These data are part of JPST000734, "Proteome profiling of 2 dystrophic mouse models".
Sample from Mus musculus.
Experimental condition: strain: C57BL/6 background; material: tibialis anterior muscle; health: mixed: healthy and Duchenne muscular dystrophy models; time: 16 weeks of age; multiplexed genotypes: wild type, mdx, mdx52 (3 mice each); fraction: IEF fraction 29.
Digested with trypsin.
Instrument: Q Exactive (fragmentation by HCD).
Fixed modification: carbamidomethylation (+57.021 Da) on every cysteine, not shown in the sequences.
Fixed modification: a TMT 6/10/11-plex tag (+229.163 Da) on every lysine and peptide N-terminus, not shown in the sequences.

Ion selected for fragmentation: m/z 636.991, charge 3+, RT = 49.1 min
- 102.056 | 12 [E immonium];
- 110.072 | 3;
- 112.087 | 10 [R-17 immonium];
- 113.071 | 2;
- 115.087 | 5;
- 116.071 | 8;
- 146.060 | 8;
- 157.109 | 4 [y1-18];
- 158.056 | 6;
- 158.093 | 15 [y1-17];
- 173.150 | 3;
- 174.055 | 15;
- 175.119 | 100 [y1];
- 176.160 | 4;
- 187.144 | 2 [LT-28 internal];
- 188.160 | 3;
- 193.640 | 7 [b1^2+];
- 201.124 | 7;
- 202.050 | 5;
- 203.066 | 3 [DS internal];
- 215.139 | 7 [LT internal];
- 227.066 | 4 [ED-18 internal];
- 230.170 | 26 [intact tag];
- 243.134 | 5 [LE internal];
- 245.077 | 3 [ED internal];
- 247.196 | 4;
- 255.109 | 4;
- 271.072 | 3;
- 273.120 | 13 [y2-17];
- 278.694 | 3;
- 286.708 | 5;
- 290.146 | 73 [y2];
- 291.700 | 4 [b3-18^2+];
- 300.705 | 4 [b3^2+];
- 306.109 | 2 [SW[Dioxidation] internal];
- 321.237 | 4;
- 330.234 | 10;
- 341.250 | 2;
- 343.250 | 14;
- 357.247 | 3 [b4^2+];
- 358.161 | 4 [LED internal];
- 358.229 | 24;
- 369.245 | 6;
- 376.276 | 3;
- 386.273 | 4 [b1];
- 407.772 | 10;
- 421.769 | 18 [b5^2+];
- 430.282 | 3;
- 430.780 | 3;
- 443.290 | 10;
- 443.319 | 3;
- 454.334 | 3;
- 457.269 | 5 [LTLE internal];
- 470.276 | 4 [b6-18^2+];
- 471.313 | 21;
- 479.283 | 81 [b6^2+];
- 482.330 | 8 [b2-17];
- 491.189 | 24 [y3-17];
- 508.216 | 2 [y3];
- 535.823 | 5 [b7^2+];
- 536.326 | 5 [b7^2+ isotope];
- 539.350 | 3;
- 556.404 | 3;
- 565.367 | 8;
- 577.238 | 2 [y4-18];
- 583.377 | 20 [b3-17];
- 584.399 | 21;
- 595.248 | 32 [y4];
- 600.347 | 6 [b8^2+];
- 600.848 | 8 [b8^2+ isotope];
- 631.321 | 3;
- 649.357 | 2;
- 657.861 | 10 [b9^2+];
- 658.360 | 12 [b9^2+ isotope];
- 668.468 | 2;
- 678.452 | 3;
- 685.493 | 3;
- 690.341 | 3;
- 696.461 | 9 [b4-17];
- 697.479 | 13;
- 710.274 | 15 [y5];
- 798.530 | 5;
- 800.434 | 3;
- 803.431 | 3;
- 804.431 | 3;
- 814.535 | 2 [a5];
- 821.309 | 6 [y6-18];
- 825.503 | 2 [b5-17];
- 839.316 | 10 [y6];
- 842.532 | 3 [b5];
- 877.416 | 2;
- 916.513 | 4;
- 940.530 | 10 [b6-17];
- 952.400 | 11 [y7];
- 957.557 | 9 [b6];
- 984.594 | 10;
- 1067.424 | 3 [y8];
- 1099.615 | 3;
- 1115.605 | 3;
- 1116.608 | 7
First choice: RLTLEDLEDSW[Dioxidation]DR
Assignment confidence: fairly high, 90%
Mods: dioxidation on W11; Theoretical neutral mass: 1907.9428 Da; Matched intensity: 67%; Cleavages seen: 11 of 12; From protein: Pre-mRNA-processing-splicing factor 8 (Prpf8, Q99PV0); Residues: 1402-1414; Protein's organism: Mus musculus; Residues the ladder does not order: L2-T3